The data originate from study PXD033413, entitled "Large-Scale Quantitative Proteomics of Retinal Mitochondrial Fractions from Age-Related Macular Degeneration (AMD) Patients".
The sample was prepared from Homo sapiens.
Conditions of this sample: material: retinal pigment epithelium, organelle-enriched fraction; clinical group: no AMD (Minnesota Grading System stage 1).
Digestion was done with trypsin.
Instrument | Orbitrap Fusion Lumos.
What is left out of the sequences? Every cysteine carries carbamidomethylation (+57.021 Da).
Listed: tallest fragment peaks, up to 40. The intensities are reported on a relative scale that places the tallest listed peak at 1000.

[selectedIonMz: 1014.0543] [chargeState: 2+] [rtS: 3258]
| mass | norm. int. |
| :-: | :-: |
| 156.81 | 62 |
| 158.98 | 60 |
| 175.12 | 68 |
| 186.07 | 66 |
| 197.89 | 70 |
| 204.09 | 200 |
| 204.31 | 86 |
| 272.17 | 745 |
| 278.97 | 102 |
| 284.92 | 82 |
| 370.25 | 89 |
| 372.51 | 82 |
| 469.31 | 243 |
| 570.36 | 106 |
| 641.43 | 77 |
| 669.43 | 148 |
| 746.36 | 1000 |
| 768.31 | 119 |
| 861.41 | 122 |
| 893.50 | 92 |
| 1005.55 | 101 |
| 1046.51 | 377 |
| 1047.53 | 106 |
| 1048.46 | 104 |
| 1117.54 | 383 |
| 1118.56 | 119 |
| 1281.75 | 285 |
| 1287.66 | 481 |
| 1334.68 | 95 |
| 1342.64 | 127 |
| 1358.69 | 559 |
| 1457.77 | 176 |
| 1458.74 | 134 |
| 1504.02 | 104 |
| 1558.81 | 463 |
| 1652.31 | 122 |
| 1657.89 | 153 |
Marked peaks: 175.12 y1 +R, 746.36 y6, 861.41 y7 +D, 1046.51 y9 +GK, 1117.54 y10 +A, 1287.66 y12 +GL, 1358.69 y13 +A, 1457.77 y14 +V, 1558.81 y15 +T, 1657.89 y16 +V, 893.50 y17^2+ +K, 370.25 b4, 469.31 b5 +V, 570.36 b6 +T, 669.43 b7 +V, 1281.75 b14, 641.43 a7, 1005.55 precursor-NH3^2+
Best hit: AGIKVTVAGLAGKDPVQCSR - 0.99
Precursor mass error: -2.6 ppm; Cleavages seen: 11 of 19; Stretches of unproven order: A1-I3, G9-L10, G12-K13, P15-S19